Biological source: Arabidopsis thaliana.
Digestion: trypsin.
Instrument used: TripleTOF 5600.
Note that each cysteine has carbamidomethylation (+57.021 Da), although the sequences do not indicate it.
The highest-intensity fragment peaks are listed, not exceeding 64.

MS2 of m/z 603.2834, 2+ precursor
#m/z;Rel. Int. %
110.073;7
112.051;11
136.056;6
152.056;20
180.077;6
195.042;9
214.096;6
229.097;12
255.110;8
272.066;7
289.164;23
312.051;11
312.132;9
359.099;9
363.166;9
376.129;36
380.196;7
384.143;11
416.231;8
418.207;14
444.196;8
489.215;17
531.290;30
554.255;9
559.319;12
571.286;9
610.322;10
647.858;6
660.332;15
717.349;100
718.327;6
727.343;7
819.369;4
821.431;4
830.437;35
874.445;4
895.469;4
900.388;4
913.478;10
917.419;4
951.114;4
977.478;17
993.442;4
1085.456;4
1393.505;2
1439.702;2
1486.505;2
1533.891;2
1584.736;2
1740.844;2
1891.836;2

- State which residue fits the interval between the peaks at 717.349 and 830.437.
  The spacing of 113.088 matches leucine or isoleucine (L/I), whose residue mass is 113.084.

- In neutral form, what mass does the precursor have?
  Multiplying (m/z − 1.00728) by 2 gives a neutral mass of 1204.552 Da.

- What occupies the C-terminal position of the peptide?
  R, arginine.

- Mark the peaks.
  - 717.349: y(6)
- 376.129: b(3)
- 830.437: y(7)
- 531.290: y(4)
- 289.164: y(2)
- 489.215: b(4)
- 977.478: y(8)
- 660.332: y(5)
- 418.207: y(3)
- 229.097: b(2)
- 913.478: y(8)-CH4SO
- 359.099: b(3)-NH3
- 571.286: precursor-CH4SO++
- 312.132: b(3)-CH4SO
- 900.388: b(8)-NH3
- 917.419: b(8)

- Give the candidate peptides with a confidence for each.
  NNM(+15.99)IGEIENR (confident, 99%)